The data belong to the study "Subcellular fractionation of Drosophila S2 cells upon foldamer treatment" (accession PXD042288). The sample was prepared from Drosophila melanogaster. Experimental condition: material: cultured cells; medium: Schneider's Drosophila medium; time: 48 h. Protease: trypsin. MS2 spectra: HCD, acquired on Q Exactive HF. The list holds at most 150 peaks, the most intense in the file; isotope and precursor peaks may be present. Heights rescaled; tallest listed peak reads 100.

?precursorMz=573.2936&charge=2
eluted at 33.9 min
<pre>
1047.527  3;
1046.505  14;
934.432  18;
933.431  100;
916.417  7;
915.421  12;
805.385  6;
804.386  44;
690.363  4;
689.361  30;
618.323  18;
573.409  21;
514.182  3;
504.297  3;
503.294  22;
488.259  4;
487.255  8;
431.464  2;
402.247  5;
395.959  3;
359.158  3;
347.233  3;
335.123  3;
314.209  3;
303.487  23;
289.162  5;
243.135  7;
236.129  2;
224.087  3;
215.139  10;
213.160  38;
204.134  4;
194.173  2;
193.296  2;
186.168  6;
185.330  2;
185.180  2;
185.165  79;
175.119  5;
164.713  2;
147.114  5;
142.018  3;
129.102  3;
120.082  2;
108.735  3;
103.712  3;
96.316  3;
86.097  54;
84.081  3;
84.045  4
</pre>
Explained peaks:
84.045: immonium E-H2O
86.097: immonium L/I
175.119: y1
185.165: a2
186.168: a2 isotope
213.160: b2
215.139: TL internal
243.135: LE internal
289.162: y2
314.209: a3
402.247: y3
503.294: y4
504.297: y4 isotope
618.323: y5
689.361: y6
690.363: y6 isotope
804.386: y7
805.385: y7 isotope
915.421: y8-H2O
916.417: y8-H2O isotope
933.431: y8
934.432: y8 isotope
1046.505: y9
Sequence: VLEDADTLNR - 0.99
Modifications: none
Chemical formula: C47H80N14O19
Calculated monoisotopic mass: 1144.5724 Da
Mass error: +0.2 ppm
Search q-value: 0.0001
Source protein: GH08043p (Dmel\CG3223, Q9VHX2)
Residues: 55-64
Organism: Drosophila melanogaster
Order not shown by the fragments: none